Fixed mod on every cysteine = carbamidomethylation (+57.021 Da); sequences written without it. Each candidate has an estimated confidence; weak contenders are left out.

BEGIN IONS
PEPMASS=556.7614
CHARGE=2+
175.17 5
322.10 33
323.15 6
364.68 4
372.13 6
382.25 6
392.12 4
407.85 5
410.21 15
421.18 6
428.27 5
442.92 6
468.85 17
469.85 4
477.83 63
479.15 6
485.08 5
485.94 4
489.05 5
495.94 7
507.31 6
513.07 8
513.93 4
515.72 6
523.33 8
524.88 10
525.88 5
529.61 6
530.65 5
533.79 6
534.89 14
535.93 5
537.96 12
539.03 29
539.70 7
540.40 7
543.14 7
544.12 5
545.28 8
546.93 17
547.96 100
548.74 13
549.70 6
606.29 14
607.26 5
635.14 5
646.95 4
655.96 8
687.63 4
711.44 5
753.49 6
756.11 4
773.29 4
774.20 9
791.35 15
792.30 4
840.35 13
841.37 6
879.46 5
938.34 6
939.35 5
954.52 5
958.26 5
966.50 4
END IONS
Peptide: SANSM[+15.9949]QGVFR, 99%
Calculated monoisotopic mass: 1111.5080 Da; Precursor error: +0.2 ppm; Backbone bonds with an ion: 8 of 9; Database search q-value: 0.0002; Taxon: Chlamydomonas reinhardtii; Neutral mass: 1111.508 Da; Residues the ladder does not order: S4-M5
What each peak is: 175.17 y1, 322.10 y2, 421.18 y3, 606.29 y5, 840.35 y7, 954.52 y8, 477.83 y8++, 513.07 y9++, 507.31 b5, 635.14 b6, 791.35 b8, 938.34 b9, 468.85 y8-H2O++, 489.05 b5-H2O, 773.29 b8-H2O, 774.20 b8-NH3, 547.96 p-H2O++, 792.30 b8 M+1, 841.37 y7 M+1

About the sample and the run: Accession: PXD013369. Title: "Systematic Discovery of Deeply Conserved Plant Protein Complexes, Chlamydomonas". The biological material was derived from Chlamydomonas reinhardtii. The sample: run type: fraction series; strain: UTEX 2337 (cell wall-less); material: whole cells; extract: nuclear extract (CelLytic PN kit); method: size exclusion fractionation (BioSep-SEC-s4000), Orbitrap Fusion; fraction: 14. Cleavage enzyme: trypsin. Fragment masses are of low resolution, good to about 0.5 m/z.